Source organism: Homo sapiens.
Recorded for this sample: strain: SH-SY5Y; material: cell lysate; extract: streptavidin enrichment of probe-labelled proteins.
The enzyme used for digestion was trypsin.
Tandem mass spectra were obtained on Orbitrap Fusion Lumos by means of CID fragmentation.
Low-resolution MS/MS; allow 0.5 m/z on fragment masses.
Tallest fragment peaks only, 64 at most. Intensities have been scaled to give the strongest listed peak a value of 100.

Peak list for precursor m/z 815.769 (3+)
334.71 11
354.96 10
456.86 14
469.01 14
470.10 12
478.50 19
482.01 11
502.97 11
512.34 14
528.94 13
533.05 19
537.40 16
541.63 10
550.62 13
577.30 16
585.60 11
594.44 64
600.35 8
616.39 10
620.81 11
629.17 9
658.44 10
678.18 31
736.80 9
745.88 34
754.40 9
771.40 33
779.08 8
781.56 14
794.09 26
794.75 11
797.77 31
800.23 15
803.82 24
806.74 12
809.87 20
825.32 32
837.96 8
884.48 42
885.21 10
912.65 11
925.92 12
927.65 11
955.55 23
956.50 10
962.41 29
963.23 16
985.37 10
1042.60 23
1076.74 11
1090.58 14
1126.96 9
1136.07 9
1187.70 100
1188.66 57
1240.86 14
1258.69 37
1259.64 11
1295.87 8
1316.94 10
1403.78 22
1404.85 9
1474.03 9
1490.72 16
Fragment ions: 1187.70 [y10+], 594.44 [y10++], 1188.66 [y10+ M+1], 884.48 [b6+ or b14++], 1258.69 [b10+], 745.88 [y13++], 771.40 [b5+], 825.32 [y7+], 678.18 [b11++ or y6+], 962.41 [y8+], 955.55 [b7+], 1042.60 [b8+], 1403.78 [y12+], 809.87 [precursor-H2O+++], 478.50 [b7++], 963.23 [y8+ M+1], 577.30 [y5+], 1490.72 [y13+], 781.56 [y14++], 1090.58 [y9+], 925.92 [b15-H2O++], 1259.64 [b10+ M+1], 1076.74 [b18-H2O++], 620.81 [b10-H2O++], 956.50 [b7+ M+1], 985.37 [b16++], 754.40 [b5-NH3+], 1404.85 [y12+ M+1], 1136.07 [b19++], 837.96 [y15++]
Best hit: K(tmt)GNIELASSEPQHFTTTVTR - moderate or (tmt)-KGNIELASSEPQHFTTTVTR - very weak
The doubt is over which residue is modified.
Source protein: LIM and calponin homology domains-containing protein 1 (LIMCH1, Q9UPQ0)
Organism: Homo sapiens
Measured neutral mass: 2444.285 Da